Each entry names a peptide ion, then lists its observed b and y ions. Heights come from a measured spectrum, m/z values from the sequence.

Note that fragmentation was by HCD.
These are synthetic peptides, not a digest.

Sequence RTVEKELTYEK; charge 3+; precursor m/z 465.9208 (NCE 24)
- (147.1128, 46) <y1>
- (276.1554, 18) <y2>
- (307.6847, 10) <b5(2+)>
- (357.2245, 36) <b3>
- (372.2060, 89) <b6(2+)>
- (428.7480, 43) <b7(2+)>
- (439.2187, 23) <y3>
- (455.7477, 26) <y7(2+)>
- (479.2718, 16) <b8(2+)>
- (486.2671, 100) <b4>
- (540.2664, 86) <y4>
- (560.8035, 16) <b9(2+)>
- (614.3621, 53) <b5>
- (625.3248, 36) <b10(2+)>
- (653.3505, 98) <y5>
- (743.4046, 14) <b6>
- (782.3931, 75) <y6>
- (910.4880, 10) <y7>

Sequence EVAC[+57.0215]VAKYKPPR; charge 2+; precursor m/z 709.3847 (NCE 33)
- (175.1190, 27) <y1>
- (229.1183, 26) <b2>
- (272.1717, 8) <y2>
- (300.1554, 13) <b3>
- (369.2245, 100) <y3>
- (394.7425, 3) <y6(2+)>
- (430.2610, 8) <y7(2+)>
- (460.1860, 22) <b4>
- (479.7953, 6) <y8(2+)>
- (497.3195, 35) <y4>
- (559.2545, 9) <b5>
- (559.8106, 34) <y9(2+)>
- (595.3292, 65) <y10(2+)>
- (630.2916, 6) <b6>
- (644.8633, 14) <y11(2+)>
- (660.3828, 61) <y5>
- (788.4777, 44) <y6>
- (859.5148, 94) <y7>
- (921.4499, 13) <b8>
- (958.5833, 39) <y8>
- (1049.5448, 13) <b9>
- (1118.6139, 25) <y9>
- (1189.6510, 32) <y10>

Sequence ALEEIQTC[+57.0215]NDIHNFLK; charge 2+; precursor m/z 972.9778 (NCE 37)
- (147.1128, 16) <y1>
- (185.1284, 100) <b2>
- (260.1969, 13) <y2>
- (314.1711, 54) <b3>
- (407.2653, 10) <y3>
- (443.2137, 53) <b4>
- (521.3082, 26) <y4>
- (556.2977, 5) <b5>
- (658.3671, 48) <y5>
- (771.4512, 20) <y6>
- (886.4781, 7) <y7>
- (1000.5211, 8) <y8>
- (1160.5518, 14) <y9>
- (1261.5994, 27) <y10>
- (1389.6580, 8) <y11>
- (1502.7421, 3) <y12>
- (1631.7847, 2) <y13>

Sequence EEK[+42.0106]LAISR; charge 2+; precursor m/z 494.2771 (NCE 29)
- (175.1190, 6) <y1>
- (259.0925, 3) <b2>
- (262.1510, 37) <y2>
- (365.2345, 13) <y6(2+)>
- (375.2350, 34) <y3>
- (429.1980, 9) <b3>
- (446.2722, 100) <y4>
- (559.3562, 77) <y5>
- (729.4617, 26) <y6>
- (858.5043, 2) <y7>